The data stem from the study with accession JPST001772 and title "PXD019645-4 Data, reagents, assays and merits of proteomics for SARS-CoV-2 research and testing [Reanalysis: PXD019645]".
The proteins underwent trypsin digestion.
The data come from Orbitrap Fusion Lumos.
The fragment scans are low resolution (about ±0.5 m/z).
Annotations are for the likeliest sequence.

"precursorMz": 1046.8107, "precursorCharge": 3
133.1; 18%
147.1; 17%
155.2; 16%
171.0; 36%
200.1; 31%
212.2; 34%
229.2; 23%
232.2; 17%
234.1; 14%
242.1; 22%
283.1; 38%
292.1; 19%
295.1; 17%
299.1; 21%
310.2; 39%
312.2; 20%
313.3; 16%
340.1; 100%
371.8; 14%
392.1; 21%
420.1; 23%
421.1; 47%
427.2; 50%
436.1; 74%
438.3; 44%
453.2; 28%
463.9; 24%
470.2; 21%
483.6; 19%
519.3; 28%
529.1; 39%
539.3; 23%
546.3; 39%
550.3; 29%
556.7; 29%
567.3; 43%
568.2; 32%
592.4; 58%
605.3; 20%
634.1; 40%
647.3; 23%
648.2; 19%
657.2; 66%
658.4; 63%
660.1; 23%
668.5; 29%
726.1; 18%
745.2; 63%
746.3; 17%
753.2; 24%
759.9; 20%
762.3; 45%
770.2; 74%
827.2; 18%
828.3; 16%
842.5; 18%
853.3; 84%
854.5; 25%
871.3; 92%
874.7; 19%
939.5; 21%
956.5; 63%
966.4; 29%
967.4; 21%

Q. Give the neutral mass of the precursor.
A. 3137.410 Da, which is the difference m/z − 1.00728 multiplied by 3.

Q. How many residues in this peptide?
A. Number of residues: 28.

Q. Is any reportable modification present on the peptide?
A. Yes, record carbamidomethylation on C1, carbamidomethylation on C3 and carbamidomethylation on C13.

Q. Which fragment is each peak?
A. y1 +K at 147.1; y2 +Y at 310.2; y3 +Q at 438.3; y6 +SGY at 745.2; y8 +PN at 956.5; y14 2+ at 762.3; b2 +C[Carbamidomethyl]A at 232.2; b3 +C[Carbamidomethyl] at 392.1; b4 +H at 529.1; b5 +Q at 657.2; b6 +L at 770.2; b7 +T at 871.3; b7 2+ at 436.1; b9 2+ +IQ at 556.7; y2-H2O at 292.1; y3-H2O at 420.1; y8-NH3 at 939.5; b7-H2O at 853.3; b8-H2O at 966.4; a1 at 133.1; b10 2+ or y10 2+ at 592.4; y6 isotope at 746.3; b7-H2O isotope at 854.5; b8-H2O isotope at 967.4

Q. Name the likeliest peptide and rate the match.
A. C[Carbamidomethyl]AC[Carbamidomethyl]HQLTIQATAC[Carbamidomethyl]TPGGQINPNSGYQYK [99%]

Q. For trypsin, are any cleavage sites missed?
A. None.

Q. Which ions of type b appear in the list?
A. b2, b3, b4, b5, b6, b7 and b9.

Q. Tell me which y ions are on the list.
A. y1, y2, y3, y6, y8 and y14.

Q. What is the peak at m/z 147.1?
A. The ion observed at m/z 147.1 is y1. It represents the last residue (K), charge 1+.